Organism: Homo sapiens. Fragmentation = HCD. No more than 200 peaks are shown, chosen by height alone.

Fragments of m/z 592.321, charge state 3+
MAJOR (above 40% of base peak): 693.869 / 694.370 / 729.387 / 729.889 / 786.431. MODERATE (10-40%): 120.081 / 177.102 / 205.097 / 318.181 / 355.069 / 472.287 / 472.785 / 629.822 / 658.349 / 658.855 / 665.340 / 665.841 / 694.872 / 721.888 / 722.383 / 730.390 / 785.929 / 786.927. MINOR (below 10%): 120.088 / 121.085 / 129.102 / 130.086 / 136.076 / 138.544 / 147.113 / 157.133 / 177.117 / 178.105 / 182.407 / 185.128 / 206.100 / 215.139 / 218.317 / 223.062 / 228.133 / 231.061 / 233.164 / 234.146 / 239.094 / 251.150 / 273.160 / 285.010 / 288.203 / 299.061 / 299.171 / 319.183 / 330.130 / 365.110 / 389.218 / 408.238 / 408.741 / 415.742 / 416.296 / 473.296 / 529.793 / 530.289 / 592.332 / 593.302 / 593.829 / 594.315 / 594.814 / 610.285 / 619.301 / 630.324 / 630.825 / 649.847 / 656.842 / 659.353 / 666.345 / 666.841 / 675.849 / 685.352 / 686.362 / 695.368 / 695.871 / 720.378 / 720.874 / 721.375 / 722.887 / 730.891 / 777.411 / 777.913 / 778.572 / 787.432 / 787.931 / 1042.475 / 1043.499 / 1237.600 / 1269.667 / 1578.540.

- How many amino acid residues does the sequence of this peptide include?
  It has 15 residues.

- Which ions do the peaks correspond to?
  y12^2+	729.387
y12^2+ 13C	729.889
y11^2+	693.869
y11^2+ 13C	694.370
y13^2+ 13C	786.431
y13^2+	785.929
y12^2+ 13C2	730.390
a2	177.102
b2	205.097
y11^2+ 13C2	694.872
y7^2+	472.287
y13^2+ 13C2	786.927
y10^2+	658.349
immonium F	120.081
b3	318.181
y10^2+ 13C	658.855
y7^2+ 13C	472.785
y12^2+ 13C3	730.891
y3	416.296
y12-17^2+	720.874
y13^2+ 13C3	787.432
y11^2+ 13C3	695.368
y12-17^2+ 13C	721.375
y10^2+ 13C2	659.353
internal-LA	185.128
b3 13C	319.183
internal-LA-28	157.133
y12-18^2+	720.378
a2 13C	178.105
y11-17^2+	685.352
b2 13C	206.100
y13-17^2+	777.411
y13-17^2+ 13C	777.913
b4	389.218
y1	147.113
y6^2+	415.742
y1-17	130.086
immonium F 13C	121.085
y1-18	129.102

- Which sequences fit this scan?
  1. GFLAAEQDIREEIRK - 0.98